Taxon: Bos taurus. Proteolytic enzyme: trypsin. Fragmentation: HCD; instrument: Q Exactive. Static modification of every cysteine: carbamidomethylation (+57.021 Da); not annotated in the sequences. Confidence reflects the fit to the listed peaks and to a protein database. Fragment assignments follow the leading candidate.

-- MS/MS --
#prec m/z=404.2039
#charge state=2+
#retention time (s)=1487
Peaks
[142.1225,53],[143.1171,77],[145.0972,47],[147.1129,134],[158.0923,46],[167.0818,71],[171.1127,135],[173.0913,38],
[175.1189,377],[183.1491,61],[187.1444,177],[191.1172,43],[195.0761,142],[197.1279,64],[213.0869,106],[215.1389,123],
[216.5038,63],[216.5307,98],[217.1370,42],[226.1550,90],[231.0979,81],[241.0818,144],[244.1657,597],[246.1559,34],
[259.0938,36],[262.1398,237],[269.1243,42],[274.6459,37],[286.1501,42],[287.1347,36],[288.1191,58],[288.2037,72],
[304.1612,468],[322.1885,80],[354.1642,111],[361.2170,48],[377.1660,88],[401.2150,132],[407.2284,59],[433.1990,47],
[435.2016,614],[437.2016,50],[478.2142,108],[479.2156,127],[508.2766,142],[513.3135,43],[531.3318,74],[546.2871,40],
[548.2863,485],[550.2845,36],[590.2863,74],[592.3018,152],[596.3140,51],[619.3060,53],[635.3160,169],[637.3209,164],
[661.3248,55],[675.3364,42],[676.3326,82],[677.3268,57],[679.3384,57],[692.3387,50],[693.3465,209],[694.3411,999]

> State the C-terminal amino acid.
Arginine, symbol R.

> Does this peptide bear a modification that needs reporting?
Modifications to report: none.

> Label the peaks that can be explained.
y1 175.1189, y2 304.1612, y3 401.2150, y4 548.2863, y4++ 274.6459, y5 635.3160, b2 173.0913, y1-NH3 158.0923, y2-H2O 286.1501, y2-NH3 287.1347, a2 145.0972

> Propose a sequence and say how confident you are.
1. ATSFPER 98%

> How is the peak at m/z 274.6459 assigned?
It is y4++ at m/z 274.6459: the last 4 residues (FPER), charge 2+.